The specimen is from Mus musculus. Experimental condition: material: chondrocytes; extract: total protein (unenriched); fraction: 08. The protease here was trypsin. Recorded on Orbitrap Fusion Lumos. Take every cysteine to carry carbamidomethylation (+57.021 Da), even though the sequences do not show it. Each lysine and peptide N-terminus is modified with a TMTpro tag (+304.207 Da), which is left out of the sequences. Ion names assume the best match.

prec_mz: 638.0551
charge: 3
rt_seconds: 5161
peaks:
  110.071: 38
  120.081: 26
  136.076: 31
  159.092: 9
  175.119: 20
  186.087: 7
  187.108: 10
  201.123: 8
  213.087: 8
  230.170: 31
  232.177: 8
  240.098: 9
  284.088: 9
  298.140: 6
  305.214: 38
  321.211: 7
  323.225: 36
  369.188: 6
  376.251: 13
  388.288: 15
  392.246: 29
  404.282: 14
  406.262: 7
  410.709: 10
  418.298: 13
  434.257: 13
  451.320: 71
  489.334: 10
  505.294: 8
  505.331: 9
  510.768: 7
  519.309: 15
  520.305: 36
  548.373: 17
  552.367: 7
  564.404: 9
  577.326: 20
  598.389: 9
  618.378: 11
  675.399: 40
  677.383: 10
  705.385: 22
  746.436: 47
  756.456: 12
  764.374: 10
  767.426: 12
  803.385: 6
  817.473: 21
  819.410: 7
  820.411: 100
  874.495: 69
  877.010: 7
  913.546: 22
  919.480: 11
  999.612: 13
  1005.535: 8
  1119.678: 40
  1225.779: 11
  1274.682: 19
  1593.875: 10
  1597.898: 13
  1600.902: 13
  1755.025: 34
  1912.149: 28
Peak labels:
175.12,y1 +R
913.55,y8
999.61,b3 +KFD
1225.78,b5 +IL
369.19,y3-NH3
1912.15,parent
120.08,Imm-F
305.21,cleaved tag
ID: KFDILVTTPNR (confidence 65%) / SLSERVRESLK (confidence 5%)
The fragments do not clearly separate these candidates.
Precursor neutral mass: 1911.143 Da